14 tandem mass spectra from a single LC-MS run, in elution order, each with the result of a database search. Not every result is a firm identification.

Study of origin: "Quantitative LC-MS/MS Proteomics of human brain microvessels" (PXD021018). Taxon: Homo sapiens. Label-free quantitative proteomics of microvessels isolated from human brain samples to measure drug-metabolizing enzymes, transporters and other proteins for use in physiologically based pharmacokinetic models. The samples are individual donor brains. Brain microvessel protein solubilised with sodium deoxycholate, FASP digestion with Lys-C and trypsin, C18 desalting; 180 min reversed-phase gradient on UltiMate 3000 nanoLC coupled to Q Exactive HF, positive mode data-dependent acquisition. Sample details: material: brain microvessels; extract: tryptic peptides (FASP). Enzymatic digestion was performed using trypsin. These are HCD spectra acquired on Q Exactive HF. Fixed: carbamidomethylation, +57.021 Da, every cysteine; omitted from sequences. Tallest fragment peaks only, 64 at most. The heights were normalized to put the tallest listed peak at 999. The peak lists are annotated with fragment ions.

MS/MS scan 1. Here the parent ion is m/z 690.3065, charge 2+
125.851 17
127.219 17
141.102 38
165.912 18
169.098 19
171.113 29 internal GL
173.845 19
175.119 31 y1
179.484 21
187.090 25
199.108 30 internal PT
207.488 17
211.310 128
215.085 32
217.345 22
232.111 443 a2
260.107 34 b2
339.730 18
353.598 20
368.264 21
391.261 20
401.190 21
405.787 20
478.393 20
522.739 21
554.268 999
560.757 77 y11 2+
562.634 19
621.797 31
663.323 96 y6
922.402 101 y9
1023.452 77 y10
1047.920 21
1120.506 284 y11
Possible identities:
1) CVPTSGDCGLGTR (confidence 90%)

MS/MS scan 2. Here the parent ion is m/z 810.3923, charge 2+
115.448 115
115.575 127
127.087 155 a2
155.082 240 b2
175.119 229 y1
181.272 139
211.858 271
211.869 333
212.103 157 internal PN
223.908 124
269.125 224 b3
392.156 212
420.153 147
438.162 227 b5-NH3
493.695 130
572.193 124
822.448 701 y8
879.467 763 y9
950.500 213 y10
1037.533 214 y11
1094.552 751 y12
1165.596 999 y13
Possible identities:
1) GPNGEAGSAGPP[+15.9949]GPP[+15.9949]GLR (confidence 60%)

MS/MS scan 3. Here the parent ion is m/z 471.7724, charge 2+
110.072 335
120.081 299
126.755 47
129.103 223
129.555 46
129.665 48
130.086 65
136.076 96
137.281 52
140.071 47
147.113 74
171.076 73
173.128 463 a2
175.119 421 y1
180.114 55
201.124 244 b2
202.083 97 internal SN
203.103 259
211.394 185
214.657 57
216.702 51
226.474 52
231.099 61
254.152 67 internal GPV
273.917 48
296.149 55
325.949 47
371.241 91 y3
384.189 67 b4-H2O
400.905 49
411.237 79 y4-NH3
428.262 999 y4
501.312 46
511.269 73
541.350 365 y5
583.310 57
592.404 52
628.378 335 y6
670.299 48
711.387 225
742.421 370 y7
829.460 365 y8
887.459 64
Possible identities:
1) LSNSIGPVR (confidence 99%)

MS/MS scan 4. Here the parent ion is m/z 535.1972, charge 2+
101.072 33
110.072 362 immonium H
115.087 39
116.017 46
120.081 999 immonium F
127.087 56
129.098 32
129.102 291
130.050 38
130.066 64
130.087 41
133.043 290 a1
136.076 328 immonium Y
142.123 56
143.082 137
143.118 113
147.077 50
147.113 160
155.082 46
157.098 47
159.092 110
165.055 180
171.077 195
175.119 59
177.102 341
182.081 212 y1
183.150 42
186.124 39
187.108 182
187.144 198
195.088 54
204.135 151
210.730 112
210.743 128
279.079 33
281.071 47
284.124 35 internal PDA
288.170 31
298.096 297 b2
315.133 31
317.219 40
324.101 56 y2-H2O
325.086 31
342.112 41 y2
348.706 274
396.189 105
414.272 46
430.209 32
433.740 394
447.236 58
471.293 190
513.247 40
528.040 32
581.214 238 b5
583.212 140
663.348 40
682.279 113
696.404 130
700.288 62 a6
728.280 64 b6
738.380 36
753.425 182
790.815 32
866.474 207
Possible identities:
1) CHPDAFCY (confidence 50%)

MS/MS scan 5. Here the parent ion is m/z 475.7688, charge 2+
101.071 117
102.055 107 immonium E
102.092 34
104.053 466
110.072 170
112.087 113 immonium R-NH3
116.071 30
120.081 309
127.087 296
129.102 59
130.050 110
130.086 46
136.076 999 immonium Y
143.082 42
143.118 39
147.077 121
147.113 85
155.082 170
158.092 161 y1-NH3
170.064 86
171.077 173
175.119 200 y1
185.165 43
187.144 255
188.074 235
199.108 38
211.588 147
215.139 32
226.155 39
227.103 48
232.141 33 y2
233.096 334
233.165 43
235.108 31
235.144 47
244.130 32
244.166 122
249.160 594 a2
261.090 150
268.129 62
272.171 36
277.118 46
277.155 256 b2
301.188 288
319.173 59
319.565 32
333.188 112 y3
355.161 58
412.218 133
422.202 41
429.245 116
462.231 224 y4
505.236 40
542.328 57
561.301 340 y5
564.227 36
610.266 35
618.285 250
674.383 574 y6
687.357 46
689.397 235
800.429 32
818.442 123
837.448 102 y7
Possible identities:
1) LYLVETGR (confidence 99%)

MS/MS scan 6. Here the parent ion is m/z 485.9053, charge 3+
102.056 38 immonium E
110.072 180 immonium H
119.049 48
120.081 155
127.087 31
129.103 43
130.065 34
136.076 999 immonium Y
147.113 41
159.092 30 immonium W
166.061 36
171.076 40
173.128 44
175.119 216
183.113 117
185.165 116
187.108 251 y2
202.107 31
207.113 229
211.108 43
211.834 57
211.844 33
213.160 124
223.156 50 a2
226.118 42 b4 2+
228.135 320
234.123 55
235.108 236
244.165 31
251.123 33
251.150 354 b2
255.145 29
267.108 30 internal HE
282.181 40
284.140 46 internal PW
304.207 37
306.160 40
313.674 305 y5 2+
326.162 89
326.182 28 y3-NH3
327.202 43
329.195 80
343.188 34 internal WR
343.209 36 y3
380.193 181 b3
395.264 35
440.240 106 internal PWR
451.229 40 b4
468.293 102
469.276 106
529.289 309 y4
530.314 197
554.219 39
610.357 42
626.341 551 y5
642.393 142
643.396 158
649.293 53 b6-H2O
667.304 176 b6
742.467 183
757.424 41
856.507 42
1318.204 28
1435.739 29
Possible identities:
1) LHEATDYPWRPA (confidence 99%)

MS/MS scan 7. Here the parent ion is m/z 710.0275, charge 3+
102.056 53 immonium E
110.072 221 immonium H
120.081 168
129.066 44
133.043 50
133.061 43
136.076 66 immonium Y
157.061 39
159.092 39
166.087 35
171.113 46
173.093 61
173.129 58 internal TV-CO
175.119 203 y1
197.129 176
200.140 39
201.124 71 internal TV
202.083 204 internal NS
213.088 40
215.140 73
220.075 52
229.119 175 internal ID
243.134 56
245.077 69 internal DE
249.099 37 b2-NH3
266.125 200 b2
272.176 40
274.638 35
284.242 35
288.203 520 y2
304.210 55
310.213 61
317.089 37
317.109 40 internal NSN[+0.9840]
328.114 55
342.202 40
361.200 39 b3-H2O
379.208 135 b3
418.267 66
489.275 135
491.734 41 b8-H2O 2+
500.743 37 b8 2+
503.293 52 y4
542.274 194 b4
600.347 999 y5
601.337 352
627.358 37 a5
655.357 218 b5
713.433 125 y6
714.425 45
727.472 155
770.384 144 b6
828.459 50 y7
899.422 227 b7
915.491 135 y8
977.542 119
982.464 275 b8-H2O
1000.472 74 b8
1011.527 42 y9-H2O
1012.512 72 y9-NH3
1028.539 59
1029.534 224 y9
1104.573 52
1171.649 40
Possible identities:
1) HQLYIDETVNSN[+0.9840]IPTNLR (confidence 95%)

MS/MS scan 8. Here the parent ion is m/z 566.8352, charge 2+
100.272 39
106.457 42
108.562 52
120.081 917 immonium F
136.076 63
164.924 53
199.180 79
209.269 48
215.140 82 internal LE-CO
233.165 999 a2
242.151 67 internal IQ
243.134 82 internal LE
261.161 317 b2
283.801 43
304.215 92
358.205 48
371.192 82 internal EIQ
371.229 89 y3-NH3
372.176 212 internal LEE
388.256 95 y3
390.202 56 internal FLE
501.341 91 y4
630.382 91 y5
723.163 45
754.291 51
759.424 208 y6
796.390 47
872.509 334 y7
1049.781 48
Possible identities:
1) LFLEEIQIK (confidence 99%)

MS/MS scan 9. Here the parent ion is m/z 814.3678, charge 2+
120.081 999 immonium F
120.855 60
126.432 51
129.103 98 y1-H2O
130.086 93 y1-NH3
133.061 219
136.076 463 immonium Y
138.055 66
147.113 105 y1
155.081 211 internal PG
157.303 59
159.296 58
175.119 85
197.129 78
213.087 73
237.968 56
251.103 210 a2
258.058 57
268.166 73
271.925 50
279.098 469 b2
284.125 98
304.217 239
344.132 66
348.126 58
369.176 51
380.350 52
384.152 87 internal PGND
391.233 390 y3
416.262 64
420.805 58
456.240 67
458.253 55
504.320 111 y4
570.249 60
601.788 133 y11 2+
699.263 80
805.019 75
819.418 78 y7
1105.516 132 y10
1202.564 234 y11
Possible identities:
1) YDFPGNDAEDLPFK (confidence 99%)

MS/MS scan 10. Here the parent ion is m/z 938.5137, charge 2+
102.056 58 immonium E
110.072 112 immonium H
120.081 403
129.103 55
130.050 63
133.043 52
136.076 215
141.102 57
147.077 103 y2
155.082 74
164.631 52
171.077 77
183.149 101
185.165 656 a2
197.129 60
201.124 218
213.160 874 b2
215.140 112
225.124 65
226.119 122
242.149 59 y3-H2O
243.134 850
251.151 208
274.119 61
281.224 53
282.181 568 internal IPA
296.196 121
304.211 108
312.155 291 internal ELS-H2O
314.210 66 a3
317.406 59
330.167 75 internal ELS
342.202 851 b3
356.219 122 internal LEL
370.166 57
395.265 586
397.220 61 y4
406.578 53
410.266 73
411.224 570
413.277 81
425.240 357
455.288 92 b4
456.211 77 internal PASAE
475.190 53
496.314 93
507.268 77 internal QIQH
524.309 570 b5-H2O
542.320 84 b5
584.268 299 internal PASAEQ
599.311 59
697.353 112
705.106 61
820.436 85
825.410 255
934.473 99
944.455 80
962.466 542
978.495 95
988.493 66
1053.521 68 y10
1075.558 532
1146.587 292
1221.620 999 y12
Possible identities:
1) VLELSIPASAEQIQHLAG (confidence 85%)

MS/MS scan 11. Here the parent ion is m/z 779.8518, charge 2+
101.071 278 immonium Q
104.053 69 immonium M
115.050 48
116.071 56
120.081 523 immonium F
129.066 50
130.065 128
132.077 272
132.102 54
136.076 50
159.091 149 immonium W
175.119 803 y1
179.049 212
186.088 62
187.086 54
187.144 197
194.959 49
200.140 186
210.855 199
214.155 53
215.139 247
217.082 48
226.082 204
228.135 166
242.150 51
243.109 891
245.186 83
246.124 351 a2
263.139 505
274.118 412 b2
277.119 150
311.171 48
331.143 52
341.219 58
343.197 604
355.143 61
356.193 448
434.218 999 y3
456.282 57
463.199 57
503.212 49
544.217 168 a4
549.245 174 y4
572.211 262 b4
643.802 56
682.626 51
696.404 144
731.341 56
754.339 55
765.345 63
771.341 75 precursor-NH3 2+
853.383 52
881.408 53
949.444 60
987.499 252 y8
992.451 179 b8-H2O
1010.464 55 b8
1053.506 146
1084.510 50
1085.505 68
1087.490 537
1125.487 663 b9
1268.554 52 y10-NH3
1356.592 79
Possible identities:
1) SWFEPLVEDMQR, carrying a sodium ion in place of a proton (+21.982 Da) at an undetermined site (confidence 90%)

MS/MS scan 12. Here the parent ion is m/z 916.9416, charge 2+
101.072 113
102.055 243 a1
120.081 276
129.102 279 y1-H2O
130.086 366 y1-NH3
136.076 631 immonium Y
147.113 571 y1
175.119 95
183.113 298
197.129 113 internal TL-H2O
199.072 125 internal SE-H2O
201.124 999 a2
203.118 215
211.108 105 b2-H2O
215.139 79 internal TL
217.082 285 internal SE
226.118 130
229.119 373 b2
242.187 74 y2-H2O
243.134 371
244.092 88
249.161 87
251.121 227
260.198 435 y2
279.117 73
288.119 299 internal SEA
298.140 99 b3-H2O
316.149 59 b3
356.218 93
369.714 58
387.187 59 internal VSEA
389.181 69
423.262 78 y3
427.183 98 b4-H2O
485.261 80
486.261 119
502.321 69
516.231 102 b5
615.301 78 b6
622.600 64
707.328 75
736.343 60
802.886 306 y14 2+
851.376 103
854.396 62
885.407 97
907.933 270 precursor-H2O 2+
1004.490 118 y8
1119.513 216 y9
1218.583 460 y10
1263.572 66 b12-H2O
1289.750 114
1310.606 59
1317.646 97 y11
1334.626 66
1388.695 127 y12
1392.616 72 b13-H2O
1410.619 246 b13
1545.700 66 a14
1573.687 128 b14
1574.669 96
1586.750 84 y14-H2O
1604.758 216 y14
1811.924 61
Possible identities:
1) EVSEAVVDTLESEYLK with a sodium ion in place of a proton (+21.982 Da); the site is not settled (confidence 90%)

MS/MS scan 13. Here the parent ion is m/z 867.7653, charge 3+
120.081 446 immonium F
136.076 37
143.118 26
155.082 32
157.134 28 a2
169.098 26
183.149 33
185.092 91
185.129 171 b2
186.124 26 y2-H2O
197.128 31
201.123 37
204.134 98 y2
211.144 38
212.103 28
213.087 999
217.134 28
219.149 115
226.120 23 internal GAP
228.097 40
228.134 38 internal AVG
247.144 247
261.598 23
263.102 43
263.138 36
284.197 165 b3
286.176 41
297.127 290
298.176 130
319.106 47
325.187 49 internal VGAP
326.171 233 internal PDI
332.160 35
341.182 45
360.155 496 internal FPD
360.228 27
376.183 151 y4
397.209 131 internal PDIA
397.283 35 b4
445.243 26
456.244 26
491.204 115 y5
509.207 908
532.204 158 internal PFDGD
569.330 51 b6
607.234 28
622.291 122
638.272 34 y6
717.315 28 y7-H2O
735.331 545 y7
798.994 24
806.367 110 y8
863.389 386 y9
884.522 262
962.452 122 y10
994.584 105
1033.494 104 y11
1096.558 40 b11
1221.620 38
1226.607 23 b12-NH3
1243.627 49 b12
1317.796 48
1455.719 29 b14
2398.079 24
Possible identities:
1) LAVLGDLNQDGFPDIAVGAPFDGDGK (confidence 99%)

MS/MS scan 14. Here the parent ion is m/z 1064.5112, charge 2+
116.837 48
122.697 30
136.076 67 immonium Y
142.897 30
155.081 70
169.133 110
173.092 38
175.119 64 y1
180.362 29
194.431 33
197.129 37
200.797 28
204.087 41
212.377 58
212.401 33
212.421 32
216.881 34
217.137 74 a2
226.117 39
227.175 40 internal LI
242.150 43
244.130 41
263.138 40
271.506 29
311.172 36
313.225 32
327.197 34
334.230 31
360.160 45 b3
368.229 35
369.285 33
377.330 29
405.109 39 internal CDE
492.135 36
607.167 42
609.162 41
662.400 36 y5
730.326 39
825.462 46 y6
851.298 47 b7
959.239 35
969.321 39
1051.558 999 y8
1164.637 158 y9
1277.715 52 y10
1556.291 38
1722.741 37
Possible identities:
1) IMDSCDELIPEYLNFIR (confidence 90%)